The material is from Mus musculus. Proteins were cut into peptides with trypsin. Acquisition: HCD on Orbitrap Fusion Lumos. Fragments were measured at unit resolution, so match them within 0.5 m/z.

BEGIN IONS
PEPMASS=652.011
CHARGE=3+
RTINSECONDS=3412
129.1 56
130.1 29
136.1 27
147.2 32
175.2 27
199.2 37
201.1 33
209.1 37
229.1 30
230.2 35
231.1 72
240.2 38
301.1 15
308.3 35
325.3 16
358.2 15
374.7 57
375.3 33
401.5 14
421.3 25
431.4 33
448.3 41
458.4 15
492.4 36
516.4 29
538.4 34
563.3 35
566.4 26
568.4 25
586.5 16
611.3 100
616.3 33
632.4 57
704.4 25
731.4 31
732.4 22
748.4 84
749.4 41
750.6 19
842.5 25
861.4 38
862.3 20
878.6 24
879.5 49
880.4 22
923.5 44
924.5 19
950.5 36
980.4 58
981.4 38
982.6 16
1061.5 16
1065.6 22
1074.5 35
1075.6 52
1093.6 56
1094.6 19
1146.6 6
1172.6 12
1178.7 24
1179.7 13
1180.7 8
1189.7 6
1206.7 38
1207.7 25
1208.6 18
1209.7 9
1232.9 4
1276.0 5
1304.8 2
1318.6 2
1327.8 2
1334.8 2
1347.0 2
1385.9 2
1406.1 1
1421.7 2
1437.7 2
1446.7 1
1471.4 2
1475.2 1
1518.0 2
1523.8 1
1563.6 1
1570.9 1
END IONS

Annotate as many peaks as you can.
y1 175.2
y4 448.3
y5 611.3
y6 748.4
y6(2+) 374.7
y7 861.4
y7(2+) 431.4
y9(2+) 516.4
y10 1146.6
b4 566.4
b7 923.5
b8 980.4
b9 1093.6
b10 1206.7
y6-17 731.4
b10-17 1189.7
a1 129.1
Imm-Y 136.1
y6+i 749.4
y7+i 862.3
b7+i 924.5
b8+i 981.4
b9+i 1094.6
b10+i 1207.7

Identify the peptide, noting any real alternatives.
RYFVLEDGILHYATTR
Confidence: confident, 99%
Alternatives: none close

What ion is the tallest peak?
Peak at m/z 611.3, assigned y5: the last 5 residues (YATTR), charge 1+.